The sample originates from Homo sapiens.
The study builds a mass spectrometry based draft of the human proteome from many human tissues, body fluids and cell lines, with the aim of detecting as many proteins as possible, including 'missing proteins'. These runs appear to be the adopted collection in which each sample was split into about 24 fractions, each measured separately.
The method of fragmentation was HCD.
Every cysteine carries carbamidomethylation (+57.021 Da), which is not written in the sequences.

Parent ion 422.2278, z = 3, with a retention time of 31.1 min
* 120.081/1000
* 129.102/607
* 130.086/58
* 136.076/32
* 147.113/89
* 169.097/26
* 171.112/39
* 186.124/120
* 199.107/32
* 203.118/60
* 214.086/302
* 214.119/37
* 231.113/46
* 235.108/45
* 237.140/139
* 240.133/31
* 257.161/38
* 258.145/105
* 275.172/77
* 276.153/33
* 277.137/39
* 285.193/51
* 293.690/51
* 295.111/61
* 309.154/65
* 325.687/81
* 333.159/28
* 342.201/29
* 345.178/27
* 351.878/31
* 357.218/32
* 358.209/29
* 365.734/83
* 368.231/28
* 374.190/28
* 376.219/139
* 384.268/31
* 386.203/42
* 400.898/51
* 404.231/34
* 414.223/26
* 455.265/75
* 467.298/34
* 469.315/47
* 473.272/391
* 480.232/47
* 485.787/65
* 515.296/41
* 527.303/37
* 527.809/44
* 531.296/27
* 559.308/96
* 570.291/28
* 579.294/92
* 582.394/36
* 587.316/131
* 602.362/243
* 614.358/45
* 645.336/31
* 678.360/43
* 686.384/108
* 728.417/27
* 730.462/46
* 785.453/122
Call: FM[+15.9949]GKVVNPTQK
Confidence in the match: 99%
Matched intensity: 71%; Bond coverage: 9 of 10; Source protein: Alpha-1-antitrypsin (SERPINA1, P01009); Protein's organism: Homo sapiens; Observed mass: 1263.662 Da; Residues the ladder does not order: G3-K4
Fragment annotation:
120.081	Imm-F
129.102	y1-H2O
130.086	y1-NH3
147.113	y1
171.112	PT-CO internal
186.124	GK internal
199.107	PT internal
214.119	VN internal
231.113	b2-CH4SO
237.140	y4^2
257.161	y2-H2O
258.145	y2-NH3
275.172	y2
285.193	GKV internal
295.111	b2
333.159	M[+15.9949]GK internal
358.209	y3-H2O
376.219	y3
400.898	prec-CH4SO^3
455.265	y4-H2O
473.272	y4
480.232	b4
485.787	y9^2
515.296	b5-CH4SO
527.303	y10-CH4SO^2
527.809	y10-CH4SO^2 M+1
559.308	y10^2
570.291	y5-NH3
579.294	b5
587.316	y5
678.360	b6
686.384	y6
785.453	y7